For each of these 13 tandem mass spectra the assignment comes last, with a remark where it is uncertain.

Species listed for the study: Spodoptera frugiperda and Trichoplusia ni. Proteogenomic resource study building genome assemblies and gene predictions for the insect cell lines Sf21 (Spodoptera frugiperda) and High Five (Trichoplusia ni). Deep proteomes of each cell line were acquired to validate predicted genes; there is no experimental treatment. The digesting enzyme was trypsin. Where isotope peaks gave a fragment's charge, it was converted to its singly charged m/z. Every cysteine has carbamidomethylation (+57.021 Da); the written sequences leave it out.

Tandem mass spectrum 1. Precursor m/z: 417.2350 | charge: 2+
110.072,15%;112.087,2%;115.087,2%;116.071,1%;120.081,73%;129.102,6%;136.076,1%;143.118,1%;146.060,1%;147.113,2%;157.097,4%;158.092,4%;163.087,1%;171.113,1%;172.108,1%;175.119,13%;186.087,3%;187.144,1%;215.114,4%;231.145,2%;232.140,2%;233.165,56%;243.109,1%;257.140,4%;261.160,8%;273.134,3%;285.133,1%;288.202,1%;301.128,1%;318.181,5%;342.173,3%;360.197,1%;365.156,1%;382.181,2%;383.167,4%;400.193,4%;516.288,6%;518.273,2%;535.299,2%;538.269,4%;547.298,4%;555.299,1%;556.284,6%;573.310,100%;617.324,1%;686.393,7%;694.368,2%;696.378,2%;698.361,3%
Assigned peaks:
imm. R-17	112.087
imm. F	120.081
int(GV-28)	129.102
int(IG-28)	143.118
int(GV)	157.097
y1-17	158.092
int(IG)	171.113
y1	175.119
int(GQ)	186.087
y2-17	215.114
y2	232.140
a2	233.165
int(GQG)	243.109
b2	261.160
b3	318.181
y3	360.197
y4-17	400.193
y5	516.288
y6-17	556.284
y6	573.310
y7	686.393
What it could be:
* FIGVGQGR - high
Modifications: none
Calculated monoisotopic mass: 832.4555 Da
Error: -0.1 ppm
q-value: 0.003

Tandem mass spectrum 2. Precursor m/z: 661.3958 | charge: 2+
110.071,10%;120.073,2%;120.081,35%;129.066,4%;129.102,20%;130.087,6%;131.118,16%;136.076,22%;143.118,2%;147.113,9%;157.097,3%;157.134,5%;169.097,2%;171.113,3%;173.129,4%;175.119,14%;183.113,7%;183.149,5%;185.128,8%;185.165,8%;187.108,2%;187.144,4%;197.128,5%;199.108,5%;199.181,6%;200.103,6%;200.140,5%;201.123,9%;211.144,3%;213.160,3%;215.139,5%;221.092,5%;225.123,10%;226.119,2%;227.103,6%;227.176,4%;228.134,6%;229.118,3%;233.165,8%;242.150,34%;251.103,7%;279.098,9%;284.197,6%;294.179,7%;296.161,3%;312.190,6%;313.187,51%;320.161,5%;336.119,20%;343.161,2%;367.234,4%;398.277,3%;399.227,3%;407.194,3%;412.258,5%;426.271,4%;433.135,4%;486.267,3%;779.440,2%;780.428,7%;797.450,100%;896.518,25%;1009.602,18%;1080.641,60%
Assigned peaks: none
What it could be: unknown

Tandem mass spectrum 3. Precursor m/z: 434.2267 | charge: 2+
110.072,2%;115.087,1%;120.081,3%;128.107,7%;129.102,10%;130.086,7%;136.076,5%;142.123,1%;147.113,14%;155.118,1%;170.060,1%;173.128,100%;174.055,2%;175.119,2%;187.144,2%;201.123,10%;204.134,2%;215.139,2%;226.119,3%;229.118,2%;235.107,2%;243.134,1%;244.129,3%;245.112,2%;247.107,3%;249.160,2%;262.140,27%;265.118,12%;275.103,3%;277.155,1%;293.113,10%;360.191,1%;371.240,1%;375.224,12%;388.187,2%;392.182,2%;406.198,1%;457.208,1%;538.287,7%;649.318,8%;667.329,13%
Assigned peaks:
y1-18	129.102
y1-17	130.086
imm. Y	136.076
y1	147.113
a2	173.128
b2	201.123
int(IE-28)	215.139
int(LD)	229.118
int(IE)	243.134
y2-18	244.129
y2-17	245.112
int(YL-28)	249.160
y2	262.140
int(EY-28)	265.118
int(EY-18)	275.103
int(YL)	277.155
int(EY)	293.113
y3	375.224
int(IEY-18)	388.187
int(YLD)	392.182
int(IEY)	406.198
y4	538.287
y5-18	649.318
y5	667.329
What it could be:
* SIEYLDK - low
* SLEYLDK - low

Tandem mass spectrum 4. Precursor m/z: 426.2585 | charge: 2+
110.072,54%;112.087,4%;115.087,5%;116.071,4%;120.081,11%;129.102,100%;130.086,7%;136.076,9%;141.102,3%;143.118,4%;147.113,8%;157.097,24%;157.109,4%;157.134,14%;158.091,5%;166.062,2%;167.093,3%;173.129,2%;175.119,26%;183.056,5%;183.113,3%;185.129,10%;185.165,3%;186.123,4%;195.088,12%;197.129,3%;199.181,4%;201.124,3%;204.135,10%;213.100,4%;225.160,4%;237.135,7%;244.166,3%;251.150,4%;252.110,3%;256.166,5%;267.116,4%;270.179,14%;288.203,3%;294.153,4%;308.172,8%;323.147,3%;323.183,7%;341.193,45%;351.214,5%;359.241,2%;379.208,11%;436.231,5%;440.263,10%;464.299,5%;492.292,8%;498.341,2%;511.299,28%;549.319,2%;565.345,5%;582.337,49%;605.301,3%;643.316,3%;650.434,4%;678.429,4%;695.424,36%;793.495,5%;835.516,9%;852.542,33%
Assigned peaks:
imm. H	110.072
a2	129.102
y1-17	130.086
y1	147.113
b2	157.097
int(LA-28)	157.134
int(HG-28)	167.093
int(LA)	185.129
y2-18	186.123
int(HG)	195.088
y2	204.135
int(VH)	237.135
int(LAA)	256.166
b3	270.179
int(AVH)	308.172
y3-18	323.183
y3	341.193
int(AAVH)	379.208
y4	440.263
y5	511.299
y6	582.337
y7	695.424
What it could be:
* GVLAAVHGK - very high
Modifications: none
Calculated monoisotopic mass: 850.5025 Da
Error: -0.0 ppm
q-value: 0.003

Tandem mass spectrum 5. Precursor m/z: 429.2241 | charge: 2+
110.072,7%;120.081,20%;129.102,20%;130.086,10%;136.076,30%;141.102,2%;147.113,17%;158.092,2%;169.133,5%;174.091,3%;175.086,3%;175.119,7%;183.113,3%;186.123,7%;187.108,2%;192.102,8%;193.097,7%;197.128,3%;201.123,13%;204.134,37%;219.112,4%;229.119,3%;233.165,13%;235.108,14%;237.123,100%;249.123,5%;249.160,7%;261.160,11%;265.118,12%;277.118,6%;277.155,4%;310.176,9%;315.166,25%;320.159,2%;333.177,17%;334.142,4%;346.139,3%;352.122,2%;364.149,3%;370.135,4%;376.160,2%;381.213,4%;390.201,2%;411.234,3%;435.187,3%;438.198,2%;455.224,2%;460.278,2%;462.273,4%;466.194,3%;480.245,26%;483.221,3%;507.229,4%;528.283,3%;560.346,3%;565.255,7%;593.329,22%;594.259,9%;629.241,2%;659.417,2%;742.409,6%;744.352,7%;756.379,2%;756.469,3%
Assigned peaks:
imm. F	120.081
y1-18	129.102
y1-17	130.086
imm. Y	136.076
y1	147.113
y2-18	186.123
y2-17	187.108
y2	204.134
int(IF-28)	233.165
a2	237.123
int(FE-28)	249.123
int(YI-28)	249.160
int(IF)	261.160
b2	265.118
int(FE)	277.118
int(YI)	277.155
y3-18	315.166
y3	333.177
int(FEG)	334.142
int(IFE)	390.201
y4	480.245
y5	593.329
What it could be:
* TYIFEGK - high
Modifications: none
Calculated monoisotopic mass: 856.4331 Da
Error: +0.7 ppm
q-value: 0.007

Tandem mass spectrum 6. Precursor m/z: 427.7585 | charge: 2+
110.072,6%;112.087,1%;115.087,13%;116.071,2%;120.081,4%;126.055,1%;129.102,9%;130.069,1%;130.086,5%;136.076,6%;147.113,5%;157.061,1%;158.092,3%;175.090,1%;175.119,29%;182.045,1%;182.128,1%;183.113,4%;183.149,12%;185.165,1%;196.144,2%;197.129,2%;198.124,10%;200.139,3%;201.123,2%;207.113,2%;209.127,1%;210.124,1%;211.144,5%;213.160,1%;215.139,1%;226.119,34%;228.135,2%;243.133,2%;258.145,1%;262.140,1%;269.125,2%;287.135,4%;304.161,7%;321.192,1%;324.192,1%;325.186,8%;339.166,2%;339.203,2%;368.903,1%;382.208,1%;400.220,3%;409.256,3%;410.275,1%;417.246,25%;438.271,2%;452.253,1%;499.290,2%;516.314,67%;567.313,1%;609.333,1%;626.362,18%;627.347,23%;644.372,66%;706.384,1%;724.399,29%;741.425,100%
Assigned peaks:
imm. R-17	112.087
y1-17	158.092
y1	175.119
a2	183.149
int(VL-28)	185.165
int(PQ-28)	198.124
int(QV-28)	200.139
b2	211.144
int(VL)	213.160
int(LE-28)	215.139
int(PQ)	226.119
int(QV)	228.135
int(LE)	243.133
y2-17	287.135
y2	304.161
b3-18	321.192
int(PQV)	325.186
b3	339.203
y3-17	400.220
a4	410.275
y3	417.246
b4	438.271
y4-17	499.290
y4	516.314
int(PQVLE)	567.313
y5-18	626.362
y5-17	627.347
y5	644.372
y6-17	724.399
y6	741.425
What it could be:
* LPQVLER - high
Modifications: none
Calculated monoisotopic mass: 853.5022 Da
Error: +0.3 ppm
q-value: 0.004

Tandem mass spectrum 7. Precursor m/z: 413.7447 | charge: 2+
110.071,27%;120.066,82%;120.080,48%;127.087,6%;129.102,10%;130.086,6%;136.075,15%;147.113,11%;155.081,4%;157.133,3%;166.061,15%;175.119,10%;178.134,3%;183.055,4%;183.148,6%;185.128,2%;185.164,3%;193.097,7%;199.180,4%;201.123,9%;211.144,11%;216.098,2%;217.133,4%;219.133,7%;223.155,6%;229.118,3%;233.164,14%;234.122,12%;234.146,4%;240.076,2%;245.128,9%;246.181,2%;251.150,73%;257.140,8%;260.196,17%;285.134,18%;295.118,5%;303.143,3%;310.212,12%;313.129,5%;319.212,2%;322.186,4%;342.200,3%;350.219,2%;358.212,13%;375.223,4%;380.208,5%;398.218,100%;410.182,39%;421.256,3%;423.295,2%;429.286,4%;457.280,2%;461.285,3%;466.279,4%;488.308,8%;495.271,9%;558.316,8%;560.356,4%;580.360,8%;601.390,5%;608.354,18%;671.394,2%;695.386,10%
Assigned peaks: none
What it could be: unidentified

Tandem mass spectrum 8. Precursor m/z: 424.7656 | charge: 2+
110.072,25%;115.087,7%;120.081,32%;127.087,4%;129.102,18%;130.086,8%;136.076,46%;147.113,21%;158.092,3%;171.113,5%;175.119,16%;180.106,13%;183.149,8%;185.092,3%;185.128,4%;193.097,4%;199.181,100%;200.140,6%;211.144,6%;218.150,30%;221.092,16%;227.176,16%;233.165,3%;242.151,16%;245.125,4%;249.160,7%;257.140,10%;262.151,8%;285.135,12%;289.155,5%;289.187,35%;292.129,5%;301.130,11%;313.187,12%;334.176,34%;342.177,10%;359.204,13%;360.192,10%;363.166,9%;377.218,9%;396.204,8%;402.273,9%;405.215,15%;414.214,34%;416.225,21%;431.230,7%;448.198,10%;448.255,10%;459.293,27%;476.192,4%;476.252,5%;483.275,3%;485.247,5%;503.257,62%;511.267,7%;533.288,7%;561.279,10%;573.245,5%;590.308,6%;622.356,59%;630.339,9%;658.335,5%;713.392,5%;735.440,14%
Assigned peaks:
y1-18	129.102
y1-17	130.086
imm. Y	136.076
y1	147.113
a2	199.181
y2-18	200.140
y2	218.150
b2	227.176
int(GLA)	242.151
y3	289.187
int(GLAA)	313.187
int(LYG)	334.176
y4	402.273
int(YGLA)	405.215
y5	459.293
y6	622.356
y7	735.440
What it could be:
* LLYGLAAK - very high
Modifications: none
Calculated monoisotopic mass: 847.5167 Da
Error: -0.1 ppm
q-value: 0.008

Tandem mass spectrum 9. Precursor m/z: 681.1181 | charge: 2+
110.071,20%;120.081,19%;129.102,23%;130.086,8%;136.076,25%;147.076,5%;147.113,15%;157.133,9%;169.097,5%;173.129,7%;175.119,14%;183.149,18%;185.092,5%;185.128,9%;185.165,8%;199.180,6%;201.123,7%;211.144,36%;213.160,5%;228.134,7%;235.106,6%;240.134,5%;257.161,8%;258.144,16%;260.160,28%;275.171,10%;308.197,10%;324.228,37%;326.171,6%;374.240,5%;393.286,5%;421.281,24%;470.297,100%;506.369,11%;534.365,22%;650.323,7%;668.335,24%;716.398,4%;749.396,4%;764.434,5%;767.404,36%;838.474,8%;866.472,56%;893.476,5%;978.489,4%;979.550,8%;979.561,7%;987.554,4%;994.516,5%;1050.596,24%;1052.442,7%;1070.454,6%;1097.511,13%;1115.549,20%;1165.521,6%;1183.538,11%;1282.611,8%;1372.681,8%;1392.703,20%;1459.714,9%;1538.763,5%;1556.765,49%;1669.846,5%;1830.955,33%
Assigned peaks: none
What it could be: not identified

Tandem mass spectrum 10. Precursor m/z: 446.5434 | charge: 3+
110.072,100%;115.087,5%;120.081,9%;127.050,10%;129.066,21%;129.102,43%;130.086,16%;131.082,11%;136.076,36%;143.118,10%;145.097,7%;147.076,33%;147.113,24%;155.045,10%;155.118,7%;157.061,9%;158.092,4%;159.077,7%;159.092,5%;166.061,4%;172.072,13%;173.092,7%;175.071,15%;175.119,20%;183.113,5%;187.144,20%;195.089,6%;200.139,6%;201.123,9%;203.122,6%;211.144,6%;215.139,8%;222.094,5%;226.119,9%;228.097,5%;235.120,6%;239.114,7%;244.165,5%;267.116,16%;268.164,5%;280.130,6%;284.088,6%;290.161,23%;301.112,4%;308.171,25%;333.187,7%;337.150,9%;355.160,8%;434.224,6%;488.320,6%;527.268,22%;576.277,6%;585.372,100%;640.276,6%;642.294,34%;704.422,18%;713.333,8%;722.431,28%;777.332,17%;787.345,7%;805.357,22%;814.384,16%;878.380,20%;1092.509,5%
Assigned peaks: none
What it could be: none found

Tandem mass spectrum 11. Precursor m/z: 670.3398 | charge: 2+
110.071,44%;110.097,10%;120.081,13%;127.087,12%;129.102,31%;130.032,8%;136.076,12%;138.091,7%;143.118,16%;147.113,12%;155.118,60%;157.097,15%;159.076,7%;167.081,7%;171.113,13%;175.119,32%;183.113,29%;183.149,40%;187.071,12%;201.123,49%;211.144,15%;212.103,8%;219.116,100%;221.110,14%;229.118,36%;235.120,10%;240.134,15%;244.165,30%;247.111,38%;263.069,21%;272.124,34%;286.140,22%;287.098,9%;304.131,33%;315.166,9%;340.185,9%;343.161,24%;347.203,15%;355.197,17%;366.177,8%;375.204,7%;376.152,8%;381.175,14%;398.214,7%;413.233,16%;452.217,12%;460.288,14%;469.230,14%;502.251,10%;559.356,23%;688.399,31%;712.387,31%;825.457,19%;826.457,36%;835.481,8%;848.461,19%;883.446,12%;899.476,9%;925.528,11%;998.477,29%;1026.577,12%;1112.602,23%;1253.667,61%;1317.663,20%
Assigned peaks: none
What it could be: no reliable match

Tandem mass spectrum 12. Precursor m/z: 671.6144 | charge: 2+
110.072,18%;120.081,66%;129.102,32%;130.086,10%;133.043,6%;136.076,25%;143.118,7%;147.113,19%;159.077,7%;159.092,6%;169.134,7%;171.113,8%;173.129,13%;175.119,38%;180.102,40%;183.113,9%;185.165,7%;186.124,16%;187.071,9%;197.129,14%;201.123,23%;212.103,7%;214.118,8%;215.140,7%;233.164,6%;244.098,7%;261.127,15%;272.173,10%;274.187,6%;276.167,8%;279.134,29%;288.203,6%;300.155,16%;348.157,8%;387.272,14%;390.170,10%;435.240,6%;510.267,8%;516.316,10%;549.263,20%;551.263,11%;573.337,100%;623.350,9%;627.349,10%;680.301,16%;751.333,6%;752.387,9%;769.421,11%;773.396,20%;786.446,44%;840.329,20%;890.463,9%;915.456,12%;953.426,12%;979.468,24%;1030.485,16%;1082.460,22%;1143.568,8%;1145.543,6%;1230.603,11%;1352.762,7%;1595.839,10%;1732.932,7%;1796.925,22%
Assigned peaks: none
What it could be: no peptide assigned

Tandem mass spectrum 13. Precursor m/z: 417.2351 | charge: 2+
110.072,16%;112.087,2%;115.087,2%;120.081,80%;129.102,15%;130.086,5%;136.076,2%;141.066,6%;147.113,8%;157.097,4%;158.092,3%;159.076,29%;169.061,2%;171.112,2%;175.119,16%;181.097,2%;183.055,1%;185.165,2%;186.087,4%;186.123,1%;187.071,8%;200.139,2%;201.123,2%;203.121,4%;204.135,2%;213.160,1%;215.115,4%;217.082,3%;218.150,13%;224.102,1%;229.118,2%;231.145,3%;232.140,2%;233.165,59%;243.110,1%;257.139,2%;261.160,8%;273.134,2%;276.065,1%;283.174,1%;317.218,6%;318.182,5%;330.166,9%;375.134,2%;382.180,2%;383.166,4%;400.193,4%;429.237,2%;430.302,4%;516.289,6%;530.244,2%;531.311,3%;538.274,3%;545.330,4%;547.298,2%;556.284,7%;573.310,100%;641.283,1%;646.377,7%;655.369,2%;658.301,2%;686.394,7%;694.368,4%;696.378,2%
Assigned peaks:
imm. R-17	112.087
imm. F	120.081
int(GV-28)	129.102
int(GV)	157.097
y1-17	158.092
int(IG)	171.112
y1	175.119
int(GQ)	186.087
y2-17	215.115
y2	232.140
a2	233.165
int(GQG)	243.110
b2	261.160
b3	318.182
y4-17	400.193
y5	516.289
y6-17	556.284
y6	573.310
y7	686.394
What it could be:
* FIGVGQGR - moderate